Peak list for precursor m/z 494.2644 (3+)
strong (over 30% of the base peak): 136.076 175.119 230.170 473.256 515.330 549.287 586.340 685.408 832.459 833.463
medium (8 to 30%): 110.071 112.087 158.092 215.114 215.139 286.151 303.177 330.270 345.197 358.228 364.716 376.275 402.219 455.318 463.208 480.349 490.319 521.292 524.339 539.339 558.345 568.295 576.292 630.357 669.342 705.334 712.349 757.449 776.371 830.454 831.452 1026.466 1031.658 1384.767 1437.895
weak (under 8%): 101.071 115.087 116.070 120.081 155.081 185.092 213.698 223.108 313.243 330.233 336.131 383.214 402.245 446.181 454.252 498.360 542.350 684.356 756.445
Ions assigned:
- y1+ +R, 175.12
- y2+ +Q, 303.18
- y3+ +C(cam), 463.21
- y4+ +I, 576.29
- y5+ +E, 705.33
- y6+ +A, 776.37
- y8+ +SY, 1026.47
- b2+ +K(tmt)P, 455.32
- b3+ +S, 542.35
- y1-NH3+, 158.09
- y2-NH3+, 286.15
- y3-NH3+, 446.18
- b3-H2O+, 524.34
- a1+, 330.27
- imm(Q), 101.07
- imm(R-NH3), 112.09
- imm(Y), 136.08
- whole tag, 230.17
Match: K(tmt)PSYAEIC(cam)QR
Confidence in the match: 0.95
Also possible: none close
Matched intensity: 41%
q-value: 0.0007
From protein: La-related protein 4B (LARP4B, Q92615)
Neutral mass: 1479.771 Da
Order not fixed by the main ion series: K1-P2

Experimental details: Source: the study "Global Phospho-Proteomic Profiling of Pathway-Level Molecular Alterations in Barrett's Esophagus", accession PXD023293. The sample originates from Homo sapiens. Digested with trypsin. Source instrument: Q Exactive HF-X. These are deconvoluted peaks, so an ion of higher charge, the precursor included, can appear at its 1+ m/z.